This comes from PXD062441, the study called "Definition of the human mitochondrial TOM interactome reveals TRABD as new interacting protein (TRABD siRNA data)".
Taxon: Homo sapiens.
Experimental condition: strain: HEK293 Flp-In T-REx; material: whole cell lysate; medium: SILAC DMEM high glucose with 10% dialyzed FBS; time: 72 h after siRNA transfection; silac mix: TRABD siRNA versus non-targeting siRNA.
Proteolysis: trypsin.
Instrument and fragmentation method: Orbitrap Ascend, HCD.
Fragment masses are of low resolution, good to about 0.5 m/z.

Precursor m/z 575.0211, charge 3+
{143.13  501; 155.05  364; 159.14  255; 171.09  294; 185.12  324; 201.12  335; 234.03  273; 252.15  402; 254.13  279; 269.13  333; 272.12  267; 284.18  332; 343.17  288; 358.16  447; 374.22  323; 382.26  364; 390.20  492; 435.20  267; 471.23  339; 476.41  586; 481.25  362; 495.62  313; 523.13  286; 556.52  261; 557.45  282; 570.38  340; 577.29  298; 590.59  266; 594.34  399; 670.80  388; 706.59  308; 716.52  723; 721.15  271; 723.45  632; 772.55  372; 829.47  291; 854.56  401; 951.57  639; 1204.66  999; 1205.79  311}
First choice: VAIVK(+8)PGVPMEIVLNK(+8)
Match confidence: 0.99
Also possible: none close
Modifications: a heavy SILAC label on K5 and a heavy SILAC label on K16
Peaks accounted for: [(143.13, "a2"), (155.05, "y1"), (171.09, "b2"), (269.13, "y2"), (284.18, "b3"), (382.26, "y3"), (435.20, "b9^2"), (476.41, "y8^2"), (481.25, "y4"), (556.52, "b11-H2O^2"), (577.29, "y5-NH3"), (594.34, "y5"), (670.80, "y12^2"), (723.45, "y6"), (772.55, "b8"), (854.56, "y7"), (951.57, "y8"), (1204.66, "y11"), (1205.79, "y11 iso1")]